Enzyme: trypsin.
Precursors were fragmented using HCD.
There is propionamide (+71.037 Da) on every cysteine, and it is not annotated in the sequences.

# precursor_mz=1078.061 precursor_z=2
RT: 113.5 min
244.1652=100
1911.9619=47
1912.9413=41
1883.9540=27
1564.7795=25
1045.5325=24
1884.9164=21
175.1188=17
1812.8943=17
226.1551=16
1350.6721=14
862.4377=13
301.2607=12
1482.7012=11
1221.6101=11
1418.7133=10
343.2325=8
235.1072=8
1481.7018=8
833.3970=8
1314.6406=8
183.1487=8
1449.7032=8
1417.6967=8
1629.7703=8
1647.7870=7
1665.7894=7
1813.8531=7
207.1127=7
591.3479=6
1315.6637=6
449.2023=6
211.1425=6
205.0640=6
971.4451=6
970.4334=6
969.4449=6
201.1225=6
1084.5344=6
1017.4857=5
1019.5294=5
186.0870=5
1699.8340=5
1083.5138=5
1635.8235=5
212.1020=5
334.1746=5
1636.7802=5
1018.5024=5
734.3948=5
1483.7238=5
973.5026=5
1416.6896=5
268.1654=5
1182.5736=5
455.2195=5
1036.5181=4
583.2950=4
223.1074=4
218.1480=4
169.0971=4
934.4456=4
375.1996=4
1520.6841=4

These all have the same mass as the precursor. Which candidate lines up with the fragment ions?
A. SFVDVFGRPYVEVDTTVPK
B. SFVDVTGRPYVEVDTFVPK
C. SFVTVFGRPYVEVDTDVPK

SFVDVTGRPYVEVDTFVPK, option B. A count of matched b and y ions gives 7 for A, 14 for B and 6 for C.

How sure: 0.99
Peaks accounted for:
244.17 y2
343.23 y3
591.35 y5
235.11 b2
334.17 b3
449.20 b4
862.44 b8
1221.61 b11
1350.67 b12
1564.78 b14
1665.79 b15
833.40 b15^2+
1812.89 b16
1911.96 b17
226.16 y2-18
1647.79 b15-18
207.11 a2
1883.95 a17
201.12 int VT